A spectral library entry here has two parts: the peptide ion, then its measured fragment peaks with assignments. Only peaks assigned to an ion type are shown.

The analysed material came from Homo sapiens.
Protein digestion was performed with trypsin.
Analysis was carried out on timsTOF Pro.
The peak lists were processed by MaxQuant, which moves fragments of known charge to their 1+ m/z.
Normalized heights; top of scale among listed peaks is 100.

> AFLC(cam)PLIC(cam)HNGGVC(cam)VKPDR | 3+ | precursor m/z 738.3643
219.109	2	b2
332.196	7	b3
464.235	3	a4
484.258	2	internal LC(cam)PL
492.223	6	b4
665.664	6	y17+++
987.496	2	y9
1101.550	2	y10
1398.647	6	y12
1511.724	4	y13
1624.821	3	y14
1721.859	100	y15
1864.875	7	y16-NH3
1881.893	28	y16
1906.894	6	b17-NH3
1994.981	29	y17
2142.050	9	y18
2213.077	56	p
Probability correct: 0.99